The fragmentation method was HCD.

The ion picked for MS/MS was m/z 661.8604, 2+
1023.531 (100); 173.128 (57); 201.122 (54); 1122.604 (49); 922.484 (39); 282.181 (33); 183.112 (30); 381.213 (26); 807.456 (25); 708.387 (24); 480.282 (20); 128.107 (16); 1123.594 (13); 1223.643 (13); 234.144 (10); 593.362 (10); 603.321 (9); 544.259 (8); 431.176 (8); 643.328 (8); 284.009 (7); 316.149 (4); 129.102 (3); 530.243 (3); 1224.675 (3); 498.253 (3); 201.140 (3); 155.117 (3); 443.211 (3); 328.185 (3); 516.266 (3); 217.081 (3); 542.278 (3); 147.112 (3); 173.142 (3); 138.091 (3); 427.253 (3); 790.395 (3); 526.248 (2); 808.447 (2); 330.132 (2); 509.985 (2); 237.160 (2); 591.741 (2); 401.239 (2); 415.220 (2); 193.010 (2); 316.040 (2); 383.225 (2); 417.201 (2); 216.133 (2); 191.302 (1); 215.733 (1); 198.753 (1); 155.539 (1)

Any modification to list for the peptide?
Nope.

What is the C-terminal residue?
Lysine, K.

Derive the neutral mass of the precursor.
From (m/z − 1.00728) × 2 we get 1321.706 Da.

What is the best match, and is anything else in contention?
VTVTDVDIVFSK, probability 0.99

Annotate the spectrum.
m/z 129.102: y1-H2O
m/z 147.112: y1
m/z 173.128: a2
m/z 183.112: b2-H2O
m/z 201.122: b2
m/z 216.133: y2-H2O
m/z 217.081: internal-TD
m/z 234.144: y2
m/z 282.181: b3-H2O
m/z 316.149: internal-VTD
m/z 328.185: internal-VDI
m/z 381.213: y3
m/z 383.225: b4-H2O
m/z 401.239: b4
m/z 415.220: internal-VTDV
m/z 427.253: internal-VDIV
m/z 431.176: internal-TDVD
m/z 443.211: internal-DVDI
m/z 480.282: y4
m/z 498.253: b5-H2O
m/z 516.266: b5
m/z 593.362: y5
m/z 603.321: y11-H2O(2+)
m/z 708.387: y6
m/z 807.456: y7
m/z 922.484: y8
m/z 1023.531: y9
m/z 1122.604: y10
m/z 1223.643: y11

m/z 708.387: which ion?
m/z 708.387 is assigned as y6, that is, the last 6 residues (DIVFSK), charge 1+.